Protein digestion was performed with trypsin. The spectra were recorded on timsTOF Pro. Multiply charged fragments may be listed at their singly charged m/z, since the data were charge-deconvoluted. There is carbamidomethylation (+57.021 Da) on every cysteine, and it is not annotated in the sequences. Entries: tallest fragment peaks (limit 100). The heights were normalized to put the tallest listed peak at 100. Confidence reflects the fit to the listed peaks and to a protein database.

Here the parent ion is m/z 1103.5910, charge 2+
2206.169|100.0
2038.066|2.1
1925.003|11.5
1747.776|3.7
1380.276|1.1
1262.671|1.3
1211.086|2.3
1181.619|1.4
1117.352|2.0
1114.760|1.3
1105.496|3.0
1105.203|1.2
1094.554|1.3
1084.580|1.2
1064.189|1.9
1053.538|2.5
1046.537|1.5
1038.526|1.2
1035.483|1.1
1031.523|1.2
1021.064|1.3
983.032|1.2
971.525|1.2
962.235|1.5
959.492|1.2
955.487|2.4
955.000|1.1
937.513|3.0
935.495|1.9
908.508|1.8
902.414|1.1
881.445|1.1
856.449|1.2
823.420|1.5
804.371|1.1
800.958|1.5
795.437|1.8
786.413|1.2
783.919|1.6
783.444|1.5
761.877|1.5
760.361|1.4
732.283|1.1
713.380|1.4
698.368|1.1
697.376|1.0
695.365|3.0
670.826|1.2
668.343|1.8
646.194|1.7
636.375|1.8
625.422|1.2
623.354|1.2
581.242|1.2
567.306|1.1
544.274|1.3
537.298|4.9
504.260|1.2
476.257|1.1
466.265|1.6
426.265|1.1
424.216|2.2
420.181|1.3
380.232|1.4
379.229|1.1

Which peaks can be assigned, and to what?
424.216 y3 +YNK
537.298 y4 +L
636.375 y5 +V
783.444 y6 +F
1084.580 y9 +DSV
1925.003 y17
2038.066 y18 +L
379.229 b4
466.265 b5 +S
567.306 b6 +T
695.365 b7 +Q
823.420 b8 +Q
1046.537 y19-NH3 2+
2206.169 p

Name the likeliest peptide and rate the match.
PALPSTQQLSVDSVFVLYNK
Conf.: high

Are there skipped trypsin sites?
No, none.

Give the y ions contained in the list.
y3, y4, y5, y6, y9, y17 and y18.

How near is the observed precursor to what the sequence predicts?
We calculate m/z 1103.5913, so the error is -0.3 ppm.